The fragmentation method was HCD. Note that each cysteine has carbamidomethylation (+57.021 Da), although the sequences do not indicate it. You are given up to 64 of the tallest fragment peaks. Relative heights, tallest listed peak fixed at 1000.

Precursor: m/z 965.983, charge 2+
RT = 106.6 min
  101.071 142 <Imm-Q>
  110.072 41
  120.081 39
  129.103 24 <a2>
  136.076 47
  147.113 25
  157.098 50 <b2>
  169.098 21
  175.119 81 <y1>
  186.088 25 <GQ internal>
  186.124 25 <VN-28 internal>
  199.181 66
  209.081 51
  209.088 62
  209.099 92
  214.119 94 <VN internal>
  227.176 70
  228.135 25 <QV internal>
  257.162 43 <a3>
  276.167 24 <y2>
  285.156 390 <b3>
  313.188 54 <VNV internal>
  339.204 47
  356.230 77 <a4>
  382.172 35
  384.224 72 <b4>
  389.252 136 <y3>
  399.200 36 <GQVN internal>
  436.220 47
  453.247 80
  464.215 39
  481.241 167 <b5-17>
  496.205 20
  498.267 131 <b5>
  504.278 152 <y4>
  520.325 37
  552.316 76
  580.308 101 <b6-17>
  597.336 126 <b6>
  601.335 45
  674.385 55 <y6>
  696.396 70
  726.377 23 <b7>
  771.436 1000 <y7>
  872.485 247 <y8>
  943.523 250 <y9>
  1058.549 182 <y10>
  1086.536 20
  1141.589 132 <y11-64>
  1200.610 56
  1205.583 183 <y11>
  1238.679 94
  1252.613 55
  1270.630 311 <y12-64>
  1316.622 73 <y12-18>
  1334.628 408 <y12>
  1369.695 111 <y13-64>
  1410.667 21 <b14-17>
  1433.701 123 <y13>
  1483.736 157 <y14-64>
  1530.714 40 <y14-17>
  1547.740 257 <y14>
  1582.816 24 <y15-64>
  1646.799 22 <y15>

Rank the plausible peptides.
VGQVNVEM[Oxidation]DATPGIDLTR
How sure: very strong, 99%

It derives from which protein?
Keratin, type I cytoskeletal 13 (KRT13, P13646), residues 255 to 272.

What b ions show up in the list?
b2, b3, b4, b5, b6 and b7.

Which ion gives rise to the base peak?
m/z 771.436 is y7: the last 7 residues (PGIDLTR), charge 1+.

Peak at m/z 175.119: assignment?
The signal at m/z 175.119 is annotated y1: the last residue (R), charge 1+.